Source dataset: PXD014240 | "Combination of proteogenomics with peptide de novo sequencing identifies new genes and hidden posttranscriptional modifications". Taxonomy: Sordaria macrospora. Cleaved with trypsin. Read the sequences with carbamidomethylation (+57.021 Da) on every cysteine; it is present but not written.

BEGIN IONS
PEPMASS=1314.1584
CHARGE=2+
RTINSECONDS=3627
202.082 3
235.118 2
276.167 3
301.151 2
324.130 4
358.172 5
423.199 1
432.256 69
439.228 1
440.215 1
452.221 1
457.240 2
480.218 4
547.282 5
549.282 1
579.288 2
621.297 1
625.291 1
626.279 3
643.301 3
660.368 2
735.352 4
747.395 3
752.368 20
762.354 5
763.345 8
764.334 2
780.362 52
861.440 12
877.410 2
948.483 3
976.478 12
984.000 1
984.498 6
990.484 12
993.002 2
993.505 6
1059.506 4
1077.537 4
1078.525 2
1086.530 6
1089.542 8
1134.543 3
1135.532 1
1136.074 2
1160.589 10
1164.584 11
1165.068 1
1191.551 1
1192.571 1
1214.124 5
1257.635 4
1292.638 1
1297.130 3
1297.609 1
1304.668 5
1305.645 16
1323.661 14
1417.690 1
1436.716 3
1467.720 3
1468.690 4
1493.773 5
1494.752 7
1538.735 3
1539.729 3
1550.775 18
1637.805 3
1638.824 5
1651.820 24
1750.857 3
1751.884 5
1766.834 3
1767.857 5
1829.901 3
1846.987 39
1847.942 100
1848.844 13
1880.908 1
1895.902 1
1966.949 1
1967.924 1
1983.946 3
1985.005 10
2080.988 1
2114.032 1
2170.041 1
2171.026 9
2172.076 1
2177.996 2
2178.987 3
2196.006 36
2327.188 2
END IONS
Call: NSVGVGEHPVTGGIYAVENSIDGVTR
Confidence in the match: 99%
Modified residues: none
Formula: C112H179N33O40
Monoisotopic mass: 2626.2987 Da
Error: +1.3 ppm
Matched intensity: 71%
Protein match: Pyrroloquinoline quinone-dependent pyranose dehydrogenase beta-propeller domain-containing protein (SMACR_09305, A0A8S8ZWW0)
Residues: 217-242
Precursor neutral mass: 2626.302 Da
Residues the ladder does not order: N1-S2, G23-V24, T25-R26
Ions assigned: 202.082 (b2), 235.118 (int. HP), 276.167 (y2), 301.151 (b3), 324.130 (int. GEH), 358.172 (b4), 423.199 (int. VGEH), 432.256 (y4), 439.228 (b5-H2O), 440.215 (b5-NH3), 457.240 (b5), 547.282 (y5), 625.291 (b7-H2O), 626.279 (b7-NH3), 643.301 (b7), 660.368 (y6), 747.395 (y7), 752.368 (a8), 762.354 (b8-H2O), 763.345 (b8-NH3), 780.362 (b8), 861.440 (y8), 877.410 (b9), 948.483 (a10), 976.478 (b10), 984.000 (y19-H2O^2), 984.498 (y19-NH3^2), 990.484 (y9), 993.002 (y19^2), 1059.506 (b11-H2O), 1077.537 (b11), 1089.542 (y10), 1134.543 (b12), 1160.589 (y11), 1304.668 (b14), 1305.645 (p-NH3^2), 1323.661 (y12), 1436.716 (y13), 1467.720 (b15), 1493.773 (y14), 1538.735 (b16), 1539.729 (b16 isotope), 1550.775 (y15), 1637.805 (b17), 1651.820 (y16), 1847.942 (y18), 1880.908 (b19), 1967.924 (b20), 1985.005 (y19), 2080.988 (b21), 2114.032 (y20), 2178.987 (b22-NH3), 2327.188 (y23)